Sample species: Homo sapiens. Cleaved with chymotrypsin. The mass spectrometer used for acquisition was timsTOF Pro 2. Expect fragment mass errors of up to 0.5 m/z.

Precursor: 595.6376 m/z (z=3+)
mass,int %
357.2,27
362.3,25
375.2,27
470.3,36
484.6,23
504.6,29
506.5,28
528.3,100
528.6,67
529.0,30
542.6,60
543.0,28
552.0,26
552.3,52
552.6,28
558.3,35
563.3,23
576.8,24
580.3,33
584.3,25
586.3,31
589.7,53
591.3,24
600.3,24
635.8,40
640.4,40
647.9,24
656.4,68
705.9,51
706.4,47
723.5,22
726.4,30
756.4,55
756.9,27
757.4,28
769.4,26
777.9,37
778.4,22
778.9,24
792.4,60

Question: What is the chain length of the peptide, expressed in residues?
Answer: The peptide has 17 residues.

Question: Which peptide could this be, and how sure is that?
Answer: SDATVEKDESHAGKVVL
Confidence in the match: very strong, 99%

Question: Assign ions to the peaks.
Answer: y7++ at 362.3, b4 at 375.2, y9++ at 470.3, y15+++ at 528.6, y6 at 586.3, prec-H2O+++ at 589.7, b11++ at 600.3, b12++ at 635.8, y12++ at 656.4, y13++ at 705.9, y7 at 723.5, y14++ at 756.4, b15++ at 777.9

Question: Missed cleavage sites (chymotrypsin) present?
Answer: None.